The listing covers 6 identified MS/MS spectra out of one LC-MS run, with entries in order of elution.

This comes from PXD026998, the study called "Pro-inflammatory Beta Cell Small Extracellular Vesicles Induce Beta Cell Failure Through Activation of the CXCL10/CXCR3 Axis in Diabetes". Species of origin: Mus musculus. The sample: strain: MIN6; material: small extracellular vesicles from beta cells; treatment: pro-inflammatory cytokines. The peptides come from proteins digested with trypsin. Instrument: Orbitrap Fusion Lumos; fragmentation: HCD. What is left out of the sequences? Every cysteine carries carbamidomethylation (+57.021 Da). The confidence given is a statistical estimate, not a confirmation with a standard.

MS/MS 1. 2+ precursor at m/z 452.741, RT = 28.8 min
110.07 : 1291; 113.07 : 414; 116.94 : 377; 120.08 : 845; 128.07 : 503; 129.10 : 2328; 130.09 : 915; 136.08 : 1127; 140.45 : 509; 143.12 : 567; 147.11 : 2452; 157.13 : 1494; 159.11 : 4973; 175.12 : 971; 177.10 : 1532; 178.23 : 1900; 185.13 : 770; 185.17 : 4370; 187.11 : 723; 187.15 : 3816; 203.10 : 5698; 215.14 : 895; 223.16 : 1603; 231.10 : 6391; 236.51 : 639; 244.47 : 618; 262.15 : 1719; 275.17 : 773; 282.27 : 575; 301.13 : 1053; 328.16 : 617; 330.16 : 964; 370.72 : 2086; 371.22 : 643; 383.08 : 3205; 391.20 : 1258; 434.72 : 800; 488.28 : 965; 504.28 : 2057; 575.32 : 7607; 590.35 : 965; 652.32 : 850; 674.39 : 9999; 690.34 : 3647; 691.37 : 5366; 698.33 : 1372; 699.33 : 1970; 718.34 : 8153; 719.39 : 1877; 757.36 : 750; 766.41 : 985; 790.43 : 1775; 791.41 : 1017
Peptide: TEVAIESR, 99%
Modified residues: none
Intensity explained: 33%
Cleavages seen: 6 of 7
Fragment ions:
110.07 : 1291 "?"; 113.07 : 414 "?"; 116.94 : 377 "?"; 120.08 : 845 "?"; 128.07 : 503 "?"; 129.10 : 2328 "?"; 130.09 : 915 "?"; 136.08 : 1127 "?"; 140.45 : 509 "?"; 143.12 : 567 "?"; 147.11 : 2452 "?"; 157.13 : 1494 "?"; 159.11 : 4973 "?"; 175.12 : 971 "y1"; 177.10 : 1532 "?"; 178.23 : 1900 "?"; 185.13 : 770 "?"; 185.17 : 4370 "?"; 187.11 : 723 "?"; 187.15 : 3816 "?"; 203.10 : 5698 "a2"; 215.14 : 895 "?"; 223.16 : 1603 "?"; 231.10 : 6391 "b2"; 236.51 : 639 "?"; 244.47 : 618 "?"; 262.15 : 1719 "y2"; 275.17 : 773 "?"; 282.27 : 575 "?"; 301.13 : 1053 "?"; 328.16 : 617 "?"; 330.16 : 964 "b3"; 370.72 : 2086 "?"; 371.22 : 643 "?"; 383.08 : 3205 "?"; 391.20 : 1258 "y3"; 434.72 : 800 "?"; 488.28 : 965 "?"; 504.28 : 2057 "y4"; 575.32 : 7607 "y5"; 590.35 : 965 "?"; 652.32 : 850 "?"; 674.39 : 9999 "y6"; 690.34 : 3647 "?"; 691.37 : 5366 "?"; 698.33 : 1372 "?"; 699.33 : 1970 "?"; 718.34 : 8153 "?"; 719.39 : 1877 "?"; 757.36 : 750 "?"; 766.41 : 985 "?"; 790.43 : 1775 "?"; 791.41 : 1017 "?"

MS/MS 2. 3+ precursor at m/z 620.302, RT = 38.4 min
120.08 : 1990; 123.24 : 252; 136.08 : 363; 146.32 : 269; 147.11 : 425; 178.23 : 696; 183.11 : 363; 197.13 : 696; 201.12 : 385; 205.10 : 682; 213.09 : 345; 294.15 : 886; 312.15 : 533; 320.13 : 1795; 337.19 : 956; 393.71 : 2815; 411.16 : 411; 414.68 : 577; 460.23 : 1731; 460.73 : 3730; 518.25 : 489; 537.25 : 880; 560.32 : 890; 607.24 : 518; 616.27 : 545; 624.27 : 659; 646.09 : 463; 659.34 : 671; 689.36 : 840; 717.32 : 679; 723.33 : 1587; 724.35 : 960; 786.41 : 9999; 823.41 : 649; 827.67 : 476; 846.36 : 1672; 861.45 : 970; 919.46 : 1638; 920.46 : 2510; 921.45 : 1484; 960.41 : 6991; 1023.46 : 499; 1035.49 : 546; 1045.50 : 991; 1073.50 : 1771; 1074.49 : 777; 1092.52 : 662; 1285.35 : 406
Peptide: RSEQDTENIPENSLAR, 90%
Modified residues: none
Intensity explained: 48%
Cleavages seen: 7 of 15
Fragment ions:
120.08 : 1990 "?"; 123.24 : 252 "?"; 136.08 : 363 "?"; 146.32 : 269 "?"; 147.11 : 425 "?"; 178.23 : 696 "?"; 183.11 : 363 "?"; 197.13 : 696 "?"; 201.12 : 385 "internal SL"; 205.10 : 682 "?"; 213.09 : 345 "?"; 294.15 : 886 "?"; 312.15 : 533 "?"; 320.13 : 1795 "?"; 337.19 : 956 "?"; 393.71 : 2815 "y7^2+"; 411.16 : 411 "?"; 414.68 : 577 "b7-18^2+"; 460.23 : 1731 "?"; 460.73 : 3730 "?"; 518.25 : 489 "?"; 537.25 : 880 "b9^2+"; 560.32 : 890 "y5"; 607.24 : 518 "?"; 616.27 : 545 "b5"; 624.27 : 659 "?"; 646.09 : 463 "?"; 659.34 : 671 "?"; 689.36 : 840 "y6"; 717.32 : 679 "b6"; 723.33 : 1587 "?"; 724.35 : 960 "?"; 786.41 : 9999 "y7"; 823.41 : 649 "?"; 827.67 : 476 "?"; 846.36 : 1672 "b7"; 861.45 : 970 "?"; 919.46 : 1638 "?"; 920.46 : 2510 "?"; 921.45 : 1484 "?"; 960.41 : 6991 "b8"; 1023.46 : 499 "?"; 1035.49 : 546 "?"; 1045.50 : 991 "a9"; 1073.50 : 1771 "b9"; 1074.49 : 777 "?"; 1092.52 : 662 "?"; 1285.35 : 406 "?"
Likely co-fragmented peptide: FGDPVVQSDM(+15.99)K, charge 2, m/z 619.79; its peaks: 147.11: y1, 205.10: b2, 294.15: y2, 320.13: b3, 624.27: y5, 723.33: y6, 919.46: y8

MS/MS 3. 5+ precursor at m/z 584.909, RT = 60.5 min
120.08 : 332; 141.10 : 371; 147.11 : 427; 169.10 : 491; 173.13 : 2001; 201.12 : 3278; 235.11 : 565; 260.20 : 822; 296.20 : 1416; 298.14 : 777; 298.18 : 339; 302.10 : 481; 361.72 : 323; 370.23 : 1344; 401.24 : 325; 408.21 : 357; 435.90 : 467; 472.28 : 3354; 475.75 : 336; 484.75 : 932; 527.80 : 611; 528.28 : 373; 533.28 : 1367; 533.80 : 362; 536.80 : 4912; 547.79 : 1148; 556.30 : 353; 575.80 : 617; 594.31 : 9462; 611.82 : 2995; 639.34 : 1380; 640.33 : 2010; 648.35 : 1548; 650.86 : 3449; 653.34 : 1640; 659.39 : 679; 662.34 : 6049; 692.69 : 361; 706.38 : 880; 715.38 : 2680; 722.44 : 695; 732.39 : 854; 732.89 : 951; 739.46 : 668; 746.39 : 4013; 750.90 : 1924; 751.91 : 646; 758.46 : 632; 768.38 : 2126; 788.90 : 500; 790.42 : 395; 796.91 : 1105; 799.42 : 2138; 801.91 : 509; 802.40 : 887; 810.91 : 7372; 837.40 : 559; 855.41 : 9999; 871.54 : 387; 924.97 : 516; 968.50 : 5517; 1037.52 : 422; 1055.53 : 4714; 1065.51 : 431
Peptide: NVRDEAGRPVQTPAEIDEGFPLTRPR, 90%
Modified residues: none
Intensity explained: 57%
Cleavages seen: 10 of 25
Fragment ions:
120.08 : 332 "imm F"; 141.10 : 371 "internal PA-28"; 147.11 : 427 "?"; 169.10 : 491 "internal PA"; 173.13 : 2001 "?"; 201.12 : 3278 "?"; 235.11 : 565 "?"; 260.20 : 822 "?"; 296.20 : 1416 "?"; 298.14 : 777 "internal PAE"; 298.18 : 339 "?"; 302.10 : 481 "internal DEG"; 361.72 : 323 "y6-17^2+"; 370.23 : 1344 "y6^2+"; 401.24 : 325 "?"; 408.21 : 357 "b11^3+"; 435.90 : 467 "?"; 472.28 : 3354 "y8^2+"; 475.75 : 336 "?"; 484.75 : 932 "?"; 527.80 : 611 "y9-18^2+"; 528.28 : 373 "y9-17^2+"; 533.28 : 1367 "y14^3+"; 533.80 : 362 "?"; 536.80 : 4912 "y9^2+"; 547.79 : 1148 "b10^2+"; 556.30 : 353 "?"; 575.80 : 617 "?"; 594.31 : 9462 "y10^2+"; 611.82 : 2995 "b11^2+"; 639.34 : 1380 "?"; 640.33 : 2010 "?"; 648.35 : 1548 "?"; 650.86 : 3449 "y11^2+"; 653.34 : 1640 "b12-18^2+"; 659.39 : 679 "?"; 662.34 : 6049 "b12^2+"; 692.69 : 361 "?"; 706.38 : 880 "y12-18^2+"; 715.38 : 2680 "y12^2+"; 722.44 : 695 "y6-17"; 732.39 : 854 "?"; 732.89 : 951 "?"; 739.46 : 668 "y6"; 746.39 : 4013 "b14^2+"; 750.90 : 1924 "y13^2+"; 751.91 : 646 "?"; 758.46 : 632 "?"; 768.38 : 2126 "?"; 788.90 : 500 "?"; 790.42 : 395 "y14-18^2+"; 796.91 : 1105 "?"; 799.42 : 2138 "y14^2+"; 801.91 : 509 "b15-18^2+"; 802.40 : 887 "b15-17^2+"; 810.91 : 7372 "b15^2+"; 837.40 : 559 "?"; 855.41 : 9999 "?"; 871.54 : 387 "?"; 924.97 : 516 "b17^2+"; 968.50 : 5517 "?"; 1037.52 : 422 "?"; 1055.53 : 4714 "?"; 1065.51 : 431 "?"
Likely co-fragmented peptide: LSISETYDLK, charge 2, m/z 584.81; its peaks: 147.11: y1, 201.12: b2, 260.20: y2, 401.24: b4, 639.34: y5, 768.38: y6, 855.41: y7, 968.50: y8, 1055.53: y9

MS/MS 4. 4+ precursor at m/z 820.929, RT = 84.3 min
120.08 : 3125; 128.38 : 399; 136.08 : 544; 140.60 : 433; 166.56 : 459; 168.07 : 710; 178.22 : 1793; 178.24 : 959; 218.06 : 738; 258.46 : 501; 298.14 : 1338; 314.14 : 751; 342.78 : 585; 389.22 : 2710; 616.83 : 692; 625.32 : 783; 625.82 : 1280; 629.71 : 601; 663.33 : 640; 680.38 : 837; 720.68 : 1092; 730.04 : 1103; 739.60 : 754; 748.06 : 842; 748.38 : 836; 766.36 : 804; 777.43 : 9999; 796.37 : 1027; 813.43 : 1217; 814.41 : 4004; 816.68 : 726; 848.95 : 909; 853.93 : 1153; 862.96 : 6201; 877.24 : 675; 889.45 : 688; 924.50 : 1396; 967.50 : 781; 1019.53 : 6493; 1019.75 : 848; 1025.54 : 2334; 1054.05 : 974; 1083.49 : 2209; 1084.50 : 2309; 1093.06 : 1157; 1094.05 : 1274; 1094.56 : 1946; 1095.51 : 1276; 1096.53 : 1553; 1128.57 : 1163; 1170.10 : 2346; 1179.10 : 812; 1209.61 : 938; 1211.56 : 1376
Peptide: DEVLKETVTQRPGATVPTDFATFPSSAFLR, 90%
Modified residues: none
Intensity explained: 50%
Cleavages seen: 8 of 29
Fragment ions:
120.08 : 3125 "imm F"; 128.38 : 399 "?"; 136.08 : 544 "?"; 140.60 : 433 "?"; 166.56 : 459 "?"; 168.07 : 710 "?"; 178.22 : 1793 "?"; 178.24 : 959 "?"; 218.06 : 738 "?"; 258.46 : 501 "?"; 298.14 : 1338 "?"; 314.14 : 751 "internal PTD"; 342.78 : 585 "?"; 389.22 : 2710 "y7^2+"; 616.83 : 692 "?"; 625.32 : 783 "?"; 625.82 : 1280 "?"; 629.71 : 601 "?"; 663.33 : 640 "y6-17"; 680.38 : 837 "y6"; 720.68 : 1092 "?"; 730.04 : 1103 "?"; 739.60 : 754 "?"; 748.06 : 842 "?"; 748.38 : 836 "?"; 766.36 : 804 "?"; 777.43 : 9999 "y7"; 796.37 : 1027 "?"; 813.43 : 1217 "b15^2+"; 814.41 : 4004 "?"; 816.68 : 726 "prec-17^4+"; 848.95 : 909 "?"; 853.93 : 1153 "?"; 862.96 : 6201 "b16^2+"; 877.24 : 675 "?"; 889.45 : 688 "?"; 924.50 : 1396 "y8"; 967.50 : 781 "?"; 1019.53 : 6493 "b19^2+"; 1019.75 : 848 "?"; 1025.54 : 2334 "y9"; 1054.05 : 974 "?"; 1083.49 : 2209 "?"; 1084.50 : 2309 "?"; 1093.06 : 1157 "b20^2+"; 1094.05 : 1274 "?"; 1094.56 : 1946 "?"; 1095.51 : 1276 "?"; 1096.53 : 1553 "?"; 1128.57 : 1163 "b21^2+"; 1170.10 : 2346 "b22-18^2+"; 1179.10 : 812 "b22^2+"; 1209.61 : 938 "?"; 1211.56 : 1376 "?"

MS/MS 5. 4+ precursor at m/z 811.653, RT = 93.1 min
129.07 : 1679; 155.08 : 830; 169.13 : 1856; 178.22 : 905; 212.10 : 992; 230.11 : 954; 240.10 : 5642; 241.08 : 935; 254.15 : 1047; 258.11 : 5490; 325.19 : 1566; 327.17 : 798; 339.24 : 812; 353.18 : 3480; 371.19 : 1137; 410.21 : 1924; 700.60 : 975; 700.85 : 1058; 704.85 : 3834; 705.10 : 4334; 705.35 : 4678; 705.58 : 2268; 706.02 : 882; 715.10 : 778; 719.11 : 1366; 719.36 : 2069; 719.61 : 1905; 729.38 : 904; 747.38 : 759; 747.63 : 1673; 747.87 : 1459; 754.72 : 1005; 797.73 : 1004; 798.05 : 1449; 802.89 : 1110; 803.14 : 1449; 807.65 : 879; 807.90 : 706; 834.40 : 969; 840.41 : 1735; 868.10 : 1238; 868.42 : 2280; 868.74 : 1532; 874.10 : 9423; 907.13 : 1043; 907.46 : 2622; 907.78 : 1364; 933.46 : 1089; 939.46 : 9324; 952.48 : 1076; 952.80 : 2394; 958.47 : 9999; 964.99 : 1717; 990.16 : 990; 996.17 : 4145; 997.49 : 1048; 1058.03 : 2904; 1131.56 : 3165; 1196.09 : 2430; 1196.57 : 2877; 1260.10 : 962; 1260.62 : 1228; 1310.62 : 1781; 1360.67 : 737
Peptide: EQLGPVTQEFWDNLEKETASLRQEMHK, 90%
Modified residues: none
Intensity explained: 60%
Cleavages seen: 11 of 26
Fragment ions:
129.07 : 1679 "?"; 155.08 : 830 "internal GP"; 169.13 : 1856 "?"; 178.22 : 905 "?"; 212.10 : 992 "?"; 230.11 : 954 "a2"; 240.10 : 5642 "b2-18"; 241.08 : 935 "b2-17"; 254.15 : 1047 "internal GPV"; 258.11 : 5490 "b2"; 325.19 : 1566 "?"; 327.17 : 798 "?"; 339.24 : 812 "?"; 353.18 : 3480 "b3-18"; 371.19 : 1137 "b3"; 410.21 : 1924 "b4-18"; 700.60 : 975 "?"; 700.85 : 1058 "?"; 704.85 : 3834 "?"; 705.10 : 4334 "?"; 705.35 : 4678 "?"; 705.58 : 2268 "?"; 706.02 : 882 "?"; 715.10 : 778 "?"; 719.11 : 1366 "y24^4+"; 719.36 : 2069 "y24^4+ iso1"; 719.61 : 1905 "y24^4+ iso2"; 729.38 : 904 "y12^2+"; 747.38 : 759 "y25^4+"; 747.63 : 1673 "y25^4+ iso1"; 747.87 : 1459 "?"; 754.72 : 1005 "y18^3+"; 797.73 : 1004 "y19^3+"; 798.05 : 1449 "?"; 802.89 : 1110 "?"; 803.14 : 1449 "?"; 807.65 : 879 "?"; 807.90 : 706 "?"; 834.40 : 969 "?"; 840.41 : 1735 "y20^3+"; 868.10 : 1238 "?"; 868.42 : 2280 "?"; 868.74 : 1532 "?"; 874.10 : 9423 "y21^3+"; 907.13 : 1043 "?"; 907.46 : 2622 "y15^2+"; 907.78 : 1364 "?"; 933.46 : 1089 "?"; 939.46 : 9324 "y23^3+"; 952.48 : 1076 "?"; 952.80 : 2394 "?"; 958.47 : 9999 "y24^3+"; 964.99 : 1717 "y16^2+"; 990.16 : 990 "?"; 996.17 : 4145 "y25^3+"; 997.49 : 1048 "?"; 1058.03 : 2904 "y17^2+"; 1131.56 : 3165 "y18^2+"; 1196.09 : 2430 "y19^2+"; 1196.57 : 2877 "?"; 1260.10 : 962 "y20^2+"; 1260.62 : 1228 "?"; 1310.62 : 1781 "y21^2+"; 1360.67 : 737 "?"

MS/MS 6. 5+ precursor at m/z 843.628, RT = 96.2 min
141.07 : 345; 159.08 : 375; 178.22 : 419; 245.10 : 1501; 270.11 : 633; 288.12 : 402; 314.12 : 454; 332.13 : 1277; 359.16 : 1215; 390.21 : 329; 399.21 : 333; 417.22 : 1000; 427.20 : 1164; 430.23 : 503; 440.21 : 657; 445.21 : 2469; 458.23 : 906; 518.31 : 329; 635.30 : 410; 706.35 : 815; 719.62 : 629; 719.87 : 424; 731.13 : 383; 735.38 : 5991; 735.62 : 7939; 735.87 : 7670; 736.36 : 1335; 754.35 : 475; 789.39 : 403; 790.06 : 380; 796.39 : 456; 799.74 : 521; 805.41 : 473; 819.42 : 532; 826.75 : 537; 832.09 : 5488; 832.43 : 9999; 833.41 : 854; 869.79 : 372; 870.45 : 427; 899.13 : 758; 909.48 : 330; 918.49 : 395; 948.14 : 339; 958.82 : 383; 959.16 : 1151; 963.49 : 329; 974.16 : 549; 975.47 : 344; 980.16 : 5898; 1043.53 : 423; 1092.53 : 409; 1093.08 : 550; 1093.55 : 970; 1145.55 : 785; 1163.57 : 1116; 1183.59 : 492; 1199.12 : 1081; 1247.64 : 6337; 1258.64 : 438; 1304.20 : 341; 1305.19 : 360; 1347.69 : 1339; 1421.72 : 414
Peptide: GTEAVGSTFLEAIPM(+15.99)SLPPDVEFNRPFLCILYDRNTK, 90%
Modified residues: oxidation on M15
Intensity explained: 53%
Cleavages seen: 17 of 36
Fragment ions:
141.07 : 345 "b2-18"; 159.08 : 375 "b2"; 178.22 : 419 "?"; 245.10 : 1501 "?"; 270.11 : 633 "b3-18"; 288.12 : 402 "b3"; 314.12 : 454 "internal PM(+15.99)S-18"; 332.13 : 1277 "internal PM(+15.99)S"; 359.16 : 1215 "b4"; 390.21 : 329 "?"; 399.21 : 333 "?"; 417.22 : 1000 "?"; 427.20 : 1164 "?"; 430.23 : 503 "a5"; 440.21 : 657 "b5-18"; 445.21 : 2469 "internal IPM(+15.99)S"; 458.23 : 906 "b5"; 518.31 : 329 "y4"; 635.30 : 410 "?"; 706.35 : 815 "?"; 719.62 : 629 "?"; 719.87 : 424 "?"; 731.13 : 383 "?"; 735.38 : 5991 "?"; 735.62 : 7939 "?"; 735.87 : 7670 "?"; 736.36 : 1335 "?"; 754.35 : 475 "?"; 789.39 : 403 "?"; 790.06 : 380 "?"; 796.39 : 456 "y6"; 799.74 : 521 "y19^3+"; 805.41 : 473 "?"; 819.42 : 532 "?"; 826.75 : 537 "?"; 832.09 : 5488 "y20^3+"; 832.43 : 9999 "y20^3+ iso1"; 833.41 : 854 "?"; 869.79 : 372 "y21^3+"; 870.45 : 427 "?"; 899.13 : 758 "?"; 909.48 : 330 "y7"; 918.49 : 395 "?"; 948.14 : 339 "?"; 958.82 : 383 "?"; 959.16 : 1151 "?"; 963.49 : 329 "b10"; 974.16 : 549 "?"; 975.47 : 344 "?"; 980.16 : 5898 "y24^3+"; 1043.53 : 423 "y16^2+"; 1092.53 : 409 "b11"; 1093.08 : 550 "y17^2+"; 1093.55 : 970 "?"; 1145.55 : 785 "b12-18"; 1163.57 : 1116 "b12"; 1183.59 : 492 "?"; 1199.12 : 1081 "y19^2+"; 1247.64 : 6337 "y20^2+"; 1258.64 : 438 "b13-18"; 1304.20 : 341 "?"; 1305.19 : 360 "?"; 1347.69 : 1339 "y22^2+"; 1421.72 : 414 "?"